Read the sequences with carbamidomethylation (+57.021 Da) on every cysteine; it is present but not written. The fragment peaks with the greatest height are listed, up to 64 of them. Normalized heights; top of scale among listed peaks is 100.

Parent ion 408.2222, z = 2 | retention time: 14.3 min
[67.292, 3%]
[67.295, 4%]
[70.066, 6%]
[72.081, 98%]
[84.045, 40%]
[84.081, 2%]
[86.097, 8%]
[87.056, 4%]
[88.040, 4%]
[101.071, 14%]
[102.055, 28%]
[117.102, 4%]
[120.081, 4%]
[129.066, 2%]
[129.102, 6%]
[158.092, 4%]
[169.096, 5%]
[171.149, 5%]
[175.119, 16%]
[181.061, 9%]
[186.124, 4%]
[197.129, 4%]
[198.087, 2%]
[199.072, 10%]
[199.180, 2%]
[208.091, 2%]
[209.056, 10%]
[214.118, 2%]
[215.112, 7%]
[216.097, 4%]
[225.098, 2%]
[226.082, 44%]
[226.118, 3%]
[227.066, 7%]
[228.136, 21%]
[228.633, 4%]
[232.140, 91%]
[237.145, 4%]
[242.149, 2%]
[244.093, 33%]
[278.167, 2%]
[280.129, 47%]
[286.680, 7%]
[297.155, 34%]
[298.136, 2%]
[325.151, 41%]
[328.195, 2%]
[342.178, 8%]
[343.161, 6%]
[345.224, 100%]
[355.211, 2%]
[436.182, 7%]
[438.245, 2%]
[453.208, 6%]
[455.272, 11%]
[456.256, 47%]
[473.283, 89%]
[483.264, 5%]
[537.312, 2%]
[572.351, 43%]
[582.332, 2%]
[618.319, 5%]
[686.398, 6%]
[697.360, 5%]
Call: ENVQLGR
P(correct): 0.99
PTMs: none
Monoisotopic mass: 814.4297 Da
Explained intensity: 80%
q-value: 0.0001
Neutral mass: 814.430 Da
Residues whose order the peaks leave open: none
Ions assigned: 72.081 -> immonium V | 84.045 -> immonium E-H2O | 86.097 -> immonium L/I | 87.056 -> immonium N | 101.071 -> immonium Q | 102.055 -> a1 | 158.092 -> y1-NH3 | 175.119 -> y1 | 186.124 -> NV-CO internal | 214.118 -> NV internal | 215.112 -> y2-NH3 | 216.097 -> a2 | 226.082 -> b2-H2O | 227.066 -> b2-NH3 | 228.136 -> VQ internal | 228.633 -> y4-NH3++ | 232.140 -> y2 | 237.145 -> y4++ | 242.149 -> QL internal | 244.093 -> b2 | 278.167 -> y5-NH3++ | 286.680 -> y5++ | 325.151 -> b3-H2O | 328.195 -> y3-NH3 | 342.178 -> NVQ internal | 343.161 -> b3 | 345.224 -> y3 | 453.208 -> b4-H2O | 455.272 -> y4-H2O | 456.256 -> y4-NH3 | 473.283 -> y4 | 572.351 -> y5 | 686.398 -> y6

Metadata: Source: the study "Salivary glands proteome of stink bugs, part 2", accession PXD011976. The sample originates from Nezara viridula. Conditions of this sample: material: salivary glands; sex and stage: mature female; extract: soluble protein extract, trypsin digest. Peptides were produced with trypsin as the protease. Tandem mass spectra were obtained on Q Exactive Plus.